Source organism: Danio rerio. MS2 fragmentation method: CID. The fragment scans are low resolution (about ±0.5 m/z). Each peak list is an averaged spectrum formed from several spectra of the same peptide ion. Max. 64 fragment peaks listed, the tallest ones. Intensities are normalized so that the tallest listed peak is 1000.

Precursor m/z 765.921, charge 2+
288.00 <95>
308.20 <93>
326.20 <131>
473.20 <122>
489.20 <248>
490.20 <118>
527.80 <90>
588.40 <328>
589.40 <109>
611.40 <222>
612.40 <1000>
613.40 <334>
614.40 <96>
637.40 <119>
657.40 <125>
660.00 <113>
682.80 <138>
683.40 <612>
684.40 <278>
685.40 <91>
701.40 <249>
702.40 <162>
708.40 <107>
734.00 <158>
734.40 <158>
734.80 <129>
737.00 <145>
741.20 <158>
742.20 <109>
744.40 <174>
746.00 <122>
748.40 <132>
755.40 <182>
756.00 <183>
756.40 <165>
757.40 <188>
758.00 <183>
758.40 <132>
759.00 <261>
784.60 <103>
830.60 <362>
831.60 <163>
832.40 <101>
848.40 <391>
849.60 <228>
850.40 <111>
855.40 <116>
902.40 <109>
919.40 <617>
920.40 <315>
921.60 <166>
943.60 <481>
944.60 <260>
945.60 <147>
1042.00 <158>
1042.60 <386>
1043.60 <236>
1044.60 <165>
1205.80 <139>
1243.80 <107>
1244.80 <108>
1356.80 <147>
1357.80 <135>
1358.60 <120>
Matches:
#1 DPLYVLM[Oxidation]APNLLR	0.99
Calculated mass: 1529.8276 Da
Share of listed intensity explained: 58%
Residues the ladder does not order: P9-L12
What each peak is:
288.00 <95> ?
308.20 <93> b3-H2O
326.20 <131> b3
473.20 <122> ?
489.20 <248> b4
490.20 <118> ?
527.80 <90> ?
588.40 <328> b5
589.40 <109> b5 iso1
611.40 <222> ?
612.40 <1000> y5
613.40 <334> y5 iso1
614.40 <96> ?
637.40 <119> ?
657.40 <125> ?
660.00 <113> y11^2
682.80 <138> ?
683.40 <612> y6
684.40 <278> y6 iso1
685.40 <91> ?
701.40 <249> b6
702.40 <162> ?
708.40 <107> y12^2
734.00 <158> ?
734.40 <158> ?
734.80 <129> ?
737.00 <145> ?
741.20 <158> ?
742.20 <109> ?
744.40 <174> ?
746.00 <122> ?
748.40 <132> ?
755.40 <182> ?
756.00 <183> ?
756.40 <165> ?
757.40 <188> ?
758.00 <183> ?
758.40 <132> ?
759.00 <261> ?
784.60 <103> ?
830.60 <362> y7
831.60 <163> y7 iso1
832.40 <101> ?
848.40 <391> b7
849.60 <228> b7 iso1
850.40 <111> ?
855.40 <116> ?
902.40 <109> ?
919.40 <617> b8
920.40 <315> b8 iso1
921.60 <166> ?
943.60 <481> y8
944.60 <260> y8 iso1
945.60 <147> ?
1042.00 <158> ?
1042.60 <386> y9
1043.60 <236> y9 iso1
1044.60 <165> ?
1205.80 <139> y10
1243.80 <107> ?
1244.80 <108> ?
1356.80 <147> b12
1357.80 <135> b12 iso1
1358.60 <120> ?